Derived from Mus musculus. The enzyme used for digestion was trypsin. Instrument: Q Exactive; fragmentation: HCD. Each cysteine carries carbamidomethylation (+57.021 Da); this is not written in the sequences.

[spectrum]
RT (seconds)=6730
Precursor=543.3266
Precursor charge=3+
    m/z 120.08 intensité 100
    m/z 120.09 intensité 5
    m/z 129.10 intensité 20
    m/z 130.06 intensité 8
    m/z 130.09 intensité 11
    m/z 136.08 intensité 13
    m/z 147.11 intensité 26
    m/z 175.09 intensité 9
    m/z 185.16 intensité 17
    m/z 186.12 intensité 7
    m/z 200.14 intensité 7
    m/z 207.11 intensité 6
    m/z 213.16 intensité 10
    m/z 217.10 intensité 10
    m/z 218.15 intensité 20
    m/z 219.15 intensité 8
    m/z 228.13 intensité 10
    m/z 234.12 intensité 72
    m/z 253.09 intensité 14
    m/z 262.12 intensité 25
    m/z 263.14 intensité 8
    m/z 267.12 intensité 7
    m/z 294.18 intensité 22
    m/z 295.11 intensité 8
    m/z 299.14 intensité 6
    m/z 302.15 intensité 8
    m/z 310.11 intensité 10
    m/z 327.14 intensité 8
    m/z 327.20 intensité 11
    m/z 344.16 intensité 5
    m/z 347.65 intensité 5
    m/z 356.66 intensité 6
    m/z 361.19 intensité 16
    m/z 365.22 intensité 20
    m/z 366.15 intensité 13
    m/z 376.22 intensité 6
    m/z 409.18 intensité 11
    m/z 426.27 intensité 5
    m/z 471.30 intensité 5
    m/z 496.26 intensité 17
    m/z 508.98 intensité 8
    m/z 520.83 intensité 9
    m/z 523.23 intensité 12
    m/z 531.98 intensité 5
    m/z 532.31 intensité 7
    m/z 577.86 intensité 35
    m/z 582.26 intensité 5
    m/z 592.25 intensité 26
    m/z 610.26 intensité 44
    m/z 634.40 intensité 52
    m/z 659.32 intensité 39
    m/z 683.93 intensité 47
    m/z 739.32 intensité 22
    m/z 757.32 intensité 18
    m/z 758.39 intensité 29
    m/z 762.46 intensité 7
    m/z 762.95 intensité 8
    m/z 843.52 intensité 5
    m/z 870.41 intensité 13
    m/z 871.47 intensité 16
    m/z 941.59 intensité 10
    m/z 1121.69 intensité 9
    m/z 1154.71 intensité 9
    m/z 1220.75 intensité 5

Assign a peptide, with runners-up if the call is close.
- NFVINVVNRLGAIAK | 0.99

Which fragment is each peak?
120.08,imm F
234.12,a2
634.40,y12^2
683.93,y13^2
577.86,y11^2
147.11,y1
262.12,b2
129.10,y1-18
218.15,y2
185.16,VI-28 internal
361.19,b3
130.09,y1-17
327.20,VIN internal
228.13,IN internal
941.59,y9
213.16,VI internal
1154.71,y11
520.83,y10^2
200.14,y2-18
471.30,y9^2
426.27,VINV internal
344.16,b3-17

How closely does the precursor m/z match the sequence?
Taking 543.3263 as the calculated m/z, the error equals +0.6 ppm.

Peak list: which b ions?
b2 and b3.